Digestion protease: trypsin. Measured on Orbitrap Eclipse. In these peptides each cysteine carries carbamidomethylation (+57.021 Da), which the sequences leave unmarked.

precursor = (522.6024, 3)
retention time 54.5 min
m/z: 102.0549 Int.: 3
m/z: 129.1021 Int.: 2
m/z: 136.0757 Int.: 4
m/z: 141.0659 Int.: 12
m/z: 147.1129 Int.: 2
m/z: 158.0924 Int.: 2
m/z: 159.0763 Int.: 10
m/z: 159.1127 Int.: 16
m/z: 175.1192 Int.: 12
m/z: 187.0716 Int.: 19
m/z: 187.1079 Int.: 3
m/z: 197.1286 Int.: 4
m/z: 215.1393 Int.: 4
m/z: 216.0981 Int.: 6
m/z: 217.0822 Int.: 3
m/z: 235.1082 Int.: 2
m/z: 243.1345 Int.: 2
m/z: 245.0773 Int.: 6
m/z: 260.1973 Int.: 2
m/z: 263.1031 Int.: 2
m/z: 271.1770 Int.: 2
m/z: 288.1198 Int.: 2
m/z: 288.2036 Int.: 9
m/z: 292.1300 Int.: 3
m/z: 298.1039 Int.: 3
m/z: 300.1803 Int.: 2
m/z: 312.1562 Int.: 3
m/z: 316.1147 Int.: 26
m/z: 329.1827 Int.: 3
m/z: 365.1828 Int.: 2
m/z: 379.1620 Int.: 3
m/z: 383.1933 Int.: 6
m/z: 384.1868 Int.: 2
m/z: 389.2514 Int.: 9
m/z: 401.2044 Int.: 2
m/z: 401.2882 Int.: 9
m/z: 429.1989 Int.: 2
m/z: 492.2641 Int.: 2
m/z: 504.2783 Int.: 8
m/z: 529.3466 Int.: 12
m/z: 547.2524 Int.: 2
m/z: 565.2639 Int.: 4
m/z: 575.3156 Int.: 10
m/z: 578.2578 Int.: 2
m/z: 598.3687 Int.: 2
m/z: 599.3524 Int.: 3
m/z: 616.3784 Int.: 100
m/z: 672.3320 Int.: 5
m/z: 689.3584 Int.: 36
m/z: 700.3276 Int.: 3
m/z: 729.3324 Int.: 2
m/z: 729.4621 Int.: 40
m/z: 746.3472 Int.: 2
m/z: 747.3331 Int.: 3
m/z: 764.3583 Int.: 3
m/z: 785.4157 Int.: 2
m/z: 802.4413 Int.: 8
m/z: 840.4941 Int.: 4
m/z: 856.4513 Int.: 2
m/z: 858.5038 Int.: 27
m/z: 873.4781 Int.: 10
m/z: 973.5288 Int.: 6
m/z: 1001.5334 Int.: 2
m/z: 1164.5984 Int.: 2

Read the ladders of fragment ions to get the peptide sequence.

For precursor m/z 522.6024 and charge 3+: neutral mass 1564.785 Da.

From the C-terminus, the y series, with water plus one proton (19.018) as its origin:
y1 175.1192: +156.1014 = R
y2 288.2036: +113.0844 = L/I
y3 389.2514: +101.0478 = T
y4 504.2783: +115.0269 = D
y5 575.3156: +71.0373 = A
y6 689.3584: +114.0428 = N
y7 802.4413: +113.0829 = L/I
y8 873.4781: +71.0368 = A
y9 1001.5334: +128.0553 = Q
y10 1164.5984: +163.0650 = Y
Last y ion to MH+: 401.19 = a gap, left open

We read the b series from the N-terminus, starting from a proton (1.007):
b2 187.1079: +186.1006 = a gap that fits S + V (order open)
b 565.2639: +378.1560 = a gap, left open
b 764.3583: +199.0944 = a gap that fits A + Q (order open)

Joining the ladders at b 187.1079 and y 1164.5984: 215.09 = a gap that fits N + T, or Q + S (order open)

These steps get as far as {186.1006}{215.09}YQALNADTLR, leaving the gaps open. I and L are not distinguished.

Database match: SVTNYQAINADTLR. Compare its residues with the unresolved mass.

186.1006: SV, 186.100 by calculation
215.09: TN, 215.091 by calculation
The whole peptide comes to 1564.785 Da, against 1564.785 measured.

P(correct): 99%
Ion assignments:
689.3584	y6
159.1127	a2
175.1192	y1
575.3156	y5
873.4781	y8
288.2036	y2
389.2514	y3
504.2783	y4
802.4413	y7
672.3320	y6-17
136.0757	immonium Y
565.2639	b5
187.1079	b2
379.1620	int. TNY
747.3331	b7-17
764.3583	b7
401.2044	int. ADTL
288.1198	int. ADT
1001.5334	y9
746.3472	b7-18
271.1770	y2-17
547.2524	b5-18
856.4513	y8-17
384.1868	b4-18
158.0924	y1-17
785.4157	y7-17
492.2641	y9-18(2+)
1164.5984	y10
Another precursor seems to contribute: ADEISQIIR [z=2] - b2 187.0716, b3 316.1147, y3 401.2882, b4 429.1989, y4 529.3466, y5 616.3784, y6 729.4621, y7 858.5038, y8 973.5288